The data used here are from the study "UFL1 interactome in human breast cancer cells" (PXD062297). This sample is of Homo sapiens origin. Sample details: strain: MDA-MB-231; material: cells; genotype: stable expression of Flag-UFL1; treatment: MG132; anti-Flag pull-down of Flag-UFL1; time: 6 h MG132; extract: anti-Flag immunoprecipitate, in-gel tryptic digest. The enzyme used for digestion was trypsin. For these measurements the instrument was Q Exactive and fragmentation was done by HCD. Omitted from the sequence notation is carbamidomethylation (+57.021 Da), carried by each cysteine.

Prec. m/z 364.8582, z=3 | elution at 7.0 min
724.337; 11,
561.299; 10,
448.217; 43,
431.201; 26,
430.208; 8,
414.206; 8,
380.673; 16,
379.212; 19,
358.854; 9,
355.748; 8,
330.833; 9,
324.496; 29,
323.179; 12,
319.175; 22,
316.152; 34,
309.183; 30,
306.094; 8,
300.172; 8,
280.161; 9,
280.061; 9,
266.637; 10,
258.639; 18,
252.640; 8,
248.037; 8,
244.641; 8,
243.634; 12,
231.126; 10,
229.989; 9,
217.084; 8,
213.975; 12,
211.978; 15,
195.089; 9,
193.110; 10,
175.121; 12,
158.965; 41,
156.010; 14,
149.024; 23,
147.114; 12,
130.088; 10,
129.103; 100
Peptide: HKHEIESGR
Conf.: confident
Competing matches: -
Theoretical neutral mass: 1091.5472 Da
Share of listed intensity explained: 21%
Bond coverage: 5 of 8
Protein match: GTP-binding protein 1 (GTPBP1, O00178)
Taxon: Homo sapiens
Residues the ladder does not order: H1-K2, H3-E4, S7-G8
Peak identities: {"y1": 175.12, "b3-H2O 2+": 193.11, "b4 2+": 266.64, "y3": 319.18, "b5 2+": 323.18, "p-H2O 3+": 358.85, "y7 2+": 414.21, "y4-H2O": 430.21, "y4": 448.22, "y5": 561.30}